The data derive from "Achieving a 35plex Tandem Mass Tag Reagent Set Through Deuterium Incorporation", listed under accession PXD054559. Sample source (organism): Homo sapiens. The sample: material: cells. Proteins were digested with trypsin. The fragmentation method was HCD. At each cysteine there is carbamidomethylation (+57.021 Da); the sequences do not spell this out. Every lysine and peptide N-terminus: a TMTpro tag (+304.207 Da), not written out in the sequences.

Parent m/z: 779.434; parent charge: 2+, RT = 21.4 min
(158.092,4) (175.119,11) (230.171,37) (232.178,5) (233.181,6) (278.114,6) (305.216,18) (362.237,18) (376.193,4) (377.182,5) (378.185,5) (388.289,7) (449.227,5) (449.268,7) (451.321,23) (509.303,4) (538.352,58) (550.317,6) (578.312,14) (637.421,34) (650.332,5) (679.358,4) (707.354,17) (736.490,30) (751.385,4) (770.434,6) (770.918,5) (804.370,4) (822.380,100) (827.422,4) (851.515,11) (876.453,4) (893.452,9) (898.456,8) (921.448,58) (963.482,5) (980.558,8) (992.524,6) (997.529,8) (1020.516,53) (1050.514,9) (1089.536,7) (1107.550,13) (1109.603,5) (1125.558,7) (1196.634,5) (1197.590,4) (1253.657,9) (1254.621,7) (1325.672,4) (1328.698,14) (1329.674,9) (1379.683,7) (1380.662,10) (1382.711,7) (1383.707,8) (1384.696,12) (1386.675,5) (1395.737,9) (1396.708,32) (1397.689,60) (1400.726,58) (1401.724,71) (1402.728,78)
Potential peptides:
1) GSEEDVVSK: 99%
Chemical formula: C54[13C]14H114N12[15N]4O24
Calculated monoisotopic mass: 1556.8543 Da
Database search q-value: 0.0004
Organism: Homo sapiens
Measured neutral mass: 1556.853 Da
Stretches of unproven order: none
Annotated peaks:
  305.216 intact tag
  362.237 b(1)
  449.268 b(2)
  451.321 y(1)
  538.352 y(2)
  550.317 a(3)
  578.312 b(3)
  637.421 y(3)
  679.358 a(4)
  707.354 b(4)
  736.490 y(4)
  770.434 precursor-H2O^2
  770.918 precursor-NH3^2
  804.370 b(5)-H2O
  822.380 b(5)
  851.515 y(5)
  893.452 a(6)
  921.448 b(6)
  980.558 y(6)
  992.524 a(7)
  1020.516 b(7)
  1089.536 b(8)-H2O
  1107.550 b(8)
  1109.603 y(7)
  1196.634 y(8)